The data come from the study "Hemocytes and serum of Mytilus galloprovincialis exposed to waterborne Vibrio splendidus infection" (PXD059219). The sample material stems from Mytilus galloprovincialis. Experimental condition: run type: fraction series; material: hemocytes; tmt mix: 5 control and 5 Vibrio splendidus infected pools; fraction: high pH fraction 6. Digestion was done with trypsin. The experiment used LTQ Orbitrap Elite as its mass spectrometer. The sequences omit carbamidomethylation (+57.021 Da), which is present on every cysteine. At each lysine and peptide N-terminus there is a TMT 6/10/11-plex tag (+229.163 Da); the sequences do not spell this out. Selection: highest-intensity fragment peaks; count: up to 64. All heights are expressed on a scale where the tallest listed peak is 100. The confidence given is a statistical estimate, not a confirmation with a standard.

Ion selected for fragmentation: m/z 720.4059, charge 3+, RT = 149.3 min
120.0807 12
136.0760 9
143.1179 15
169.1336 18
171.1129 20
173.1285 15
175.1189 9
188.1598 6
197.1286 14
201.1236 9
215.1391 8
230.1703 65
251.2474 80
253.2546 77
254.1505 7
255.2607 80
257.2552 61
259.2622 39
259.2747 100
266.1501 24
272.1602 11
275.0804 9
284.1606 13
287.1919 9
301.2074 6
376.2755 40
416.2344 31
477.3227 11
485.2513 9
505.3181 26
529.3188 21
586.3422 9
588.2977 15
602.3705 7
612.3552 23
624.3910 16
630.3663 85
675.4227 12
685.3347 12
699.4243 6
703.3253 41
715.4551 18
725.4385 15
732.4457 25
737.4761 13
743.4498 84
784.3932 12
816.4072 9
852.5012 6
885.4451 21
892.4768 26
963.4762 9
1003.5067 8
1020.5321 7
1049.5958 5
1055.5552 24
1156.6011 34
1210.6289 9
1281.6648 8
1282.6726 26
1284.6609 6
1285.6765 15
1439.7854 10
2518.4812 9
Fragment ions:
y1: 376.2755
y2: 505.3181
y4: 675.4227
y5: 732.4457
y6: 892.4768
y7: 1020.5321
b1: 301.2074
b2: 416.2344
b3: 529.3188
b4: 630.3663
b5: 743.4498
y7-NH3: 1003.5067
b4-H2O: 612.3552
b5-H2O: 725.4385
a4: 602.3705
a5: 715.4551
int. PVS-H2O: 266.1501
int. CGG: 275.0804
int. PVS: 284.1606
int. PVSLQC: 685.3347
tag ion: 230.1703
Sequences that fit: {"ADITIPVSLQCGGLEK": "90%"}
PTMs: only the fixed ones; Calculated mass: 2158.2073 Da; Matched intensity: 38%; Bonds covered: 11 of 15; Stretches of unproven order: P6-L9, G13-L14
Another precursor seems to contribute: GWDDLFTK/2 at m/z 720.40, with y2 477.3227, b3 588.2977, y3 624.3910, b4 703.3253, y4 737.4761, b5 816.4072, y5 852.5012, b6 963.4762